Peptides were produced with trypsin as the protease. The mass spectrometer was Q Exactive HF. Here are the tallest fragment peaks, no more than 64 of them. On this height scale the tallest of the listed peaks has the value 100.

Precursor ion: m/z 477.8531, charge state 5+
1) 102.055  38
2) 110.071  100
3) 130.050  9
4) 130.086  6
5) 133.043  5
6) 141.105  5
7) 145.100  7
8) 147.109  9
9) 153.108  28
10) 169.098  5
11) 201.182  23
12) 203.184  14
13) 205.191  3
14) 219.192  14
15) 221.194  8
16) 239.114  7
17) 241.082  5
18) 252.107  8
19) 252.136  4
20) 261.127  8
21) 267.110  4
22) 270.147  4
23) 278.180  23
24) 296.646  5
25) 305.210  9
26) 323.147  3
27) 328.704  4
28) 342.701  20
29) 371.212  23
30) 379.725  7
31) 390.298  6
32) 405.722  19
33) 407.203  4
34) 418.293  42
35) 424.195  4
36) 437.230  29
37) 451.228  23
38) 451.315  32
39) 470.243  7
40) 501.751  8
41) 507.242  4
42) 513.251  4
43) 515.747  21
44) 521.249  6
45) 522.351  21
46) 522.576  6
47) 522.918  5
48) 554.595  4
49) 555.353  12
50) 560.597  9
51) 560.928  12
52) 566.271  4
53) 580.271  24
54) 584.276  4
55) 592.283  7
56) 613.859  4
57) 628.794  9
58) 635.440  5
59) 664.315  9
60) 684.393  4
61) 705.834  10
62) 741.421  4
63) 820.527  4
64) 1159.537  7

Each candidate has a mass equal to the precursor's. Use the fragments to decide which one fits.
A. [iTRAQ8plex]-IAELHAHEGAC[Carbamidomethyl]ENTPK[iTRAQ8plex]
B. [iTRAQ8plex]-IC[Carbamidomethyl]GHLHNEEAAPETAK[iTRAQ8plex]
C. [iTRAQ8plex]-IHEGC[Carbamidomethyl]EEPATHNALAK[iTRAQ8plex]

[iTRAQ8plex]-IHEGC[Carbamidomethyl]EEPATHNALAK[iTRAQ8plex], candidate C.

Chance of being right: 0.99
Ions assigned:
immonium H 110.071
b1 418.293
immonium E 102.055
y1 451.315
b7^2 580.271
b4^2 371.212
b2^2 278.180
b5^2 451.228
b6^2 515.747
y2 522.351
b3^2 342.701
b2 555.353
b12^3 iso1 560.928
b10-18^2 705.834
b9^2 664.315
b12^3 560.597
cleaved tag 305.210
b8^2 628.794
internal HN 252.107
internal TH 239.114
internal PATHNA 592.283
b7 1159.537
b11^3 522.576
a1 390.298
y3 635.440
immonium C(cam) 133.043
internal PA 169.098
internal PATH 407.203
y5 820.527
internal ATHN 424.195
b4 741.421
internal HE 267.110
y9^2 613.859
b3 684.393
b13^3 584.276
internal HNA 323.147